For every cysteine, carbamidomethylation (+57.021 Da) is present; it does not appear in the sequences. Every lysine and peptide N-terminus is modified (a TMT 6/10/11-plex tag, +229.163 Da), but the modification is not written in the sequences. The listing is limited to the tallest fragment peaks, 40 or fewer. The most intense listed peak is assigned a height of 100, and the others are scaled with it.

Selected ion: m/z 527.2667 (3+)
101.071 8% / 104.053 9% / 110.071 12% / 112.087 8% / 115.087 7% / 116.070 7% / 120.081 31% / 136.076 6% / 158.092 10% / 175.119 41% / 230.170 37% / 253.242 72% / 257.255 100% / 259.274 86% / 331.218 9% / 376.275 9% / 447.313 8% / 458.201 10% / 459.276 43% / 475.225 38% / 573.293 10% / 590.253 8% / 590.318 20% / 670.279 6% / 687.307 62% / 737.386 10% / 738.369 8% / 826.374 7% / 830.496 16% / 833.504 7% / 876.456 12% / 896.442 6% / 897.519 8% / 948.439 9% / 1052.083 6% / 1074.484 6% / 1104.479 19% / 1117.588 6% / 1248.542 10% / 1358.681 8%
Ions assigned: 175.119 y1, 475.225 y4, 590.253 y5, 687.307 y6, 331.218 b1, 459.276 b2, 590.318 b3, 737.386 b4, 158.092 y1-NH3, 458.201 y4-NH3, 670.279 y6-NH3, 826.374 y7-NH3, 1104.479 y9-NH3, 573.293 b3-NH3, 876.456 b5-NH3, 101.071 immonium Q, 104.053 immonium M, 112.087 immonium R-NH3, 120.081 immonium F, 230.170 whole tag
Best match: TQMFRPDQGDR [99%]
Modifications: only the fixed ones; Formula: C63[13C]4H107N20[15N]O21S; Precursor error: +0.4 ppm; Intensity explained: 50%; Bond coverage: 8 of 10; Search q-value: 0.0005; Residues the ladder does not order: Q8-D10

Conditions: The sample material stems from Mytilus galloprovincialis. The sample: run type: fraction series; material: gills; mixed conditions: control, solvent control (acetone) and TDCPP 10 µg/L at 7 and 28 days; extract: high pH reversed-phase peptide fraction; fraction: fraction 5. Proteins were proteolysed with trypsin. Analysis was carried out on LTQ Orbitrap Elite.